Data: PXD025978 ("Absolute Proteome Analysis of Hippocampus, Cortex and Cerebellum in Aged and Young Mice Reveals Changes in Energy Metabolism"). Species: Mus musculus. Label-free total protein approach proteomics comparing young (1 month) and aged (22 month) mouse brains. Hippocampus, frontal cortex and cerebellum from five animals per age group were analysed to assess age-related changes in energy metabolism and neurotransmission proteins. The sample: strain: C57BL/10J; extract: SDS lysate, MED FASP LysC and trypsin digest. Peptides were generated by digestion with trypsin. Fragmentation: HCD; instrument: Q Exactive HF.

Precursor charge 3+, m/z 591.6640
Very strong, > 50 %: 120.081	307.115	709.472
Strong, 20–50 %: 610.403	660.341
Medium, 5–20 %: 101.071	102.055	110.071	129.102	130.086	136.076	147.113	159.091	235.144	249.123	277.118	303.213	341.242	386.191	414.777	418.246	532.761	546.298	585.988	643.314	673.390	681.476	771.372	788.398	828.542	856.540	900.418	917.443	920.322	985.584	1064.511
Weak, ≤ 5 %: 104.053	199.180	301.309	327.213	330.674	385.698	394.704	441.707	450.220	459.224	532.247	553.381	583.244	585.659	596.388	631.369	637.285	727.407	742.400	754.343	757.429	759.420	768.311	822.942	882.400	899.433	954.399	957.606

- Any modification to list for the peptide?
  None to report.

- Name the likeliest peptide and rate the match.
  LGRLLGVFEQNQDRK - confident

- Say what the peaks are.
  - Imm-F, 120.08
- b7, 709.47
- y5, 660.34
- b6, 610.40
- y6, 788.40
- b8, 856.54
- a7, 681.48
- y2, 303.21
- y1, 147.11
- b9, 985.58
- y1-18, 129.10
- y7, 917.44
- y6-17, 771.37
- Imm-E, 102.06
- Imm-Q, 101.07
- y6-17^2, 386.19
- y1-17, 130.09
- y4, 546.30
- y8^2, 532.76
- parent-17^3, 585.99
- int. FE, 277.12
- y7-17, 900.42
- y5-17, 643.31
- a8, 828.54
- y8, 1064.51
- int. FE-28, 249.12
- y6-18^2, 385.70
- b5, 553.38
- y7^2, 459.22
- y7-18^2, 450.22
- parent-18^3, 585.66
- y6^2, 394.70
- y7-18, 899.43
- b3, 327.21
- y5^2, 330.67

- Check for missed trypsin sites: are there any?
  Number missed: 2, directly after R3 and R14.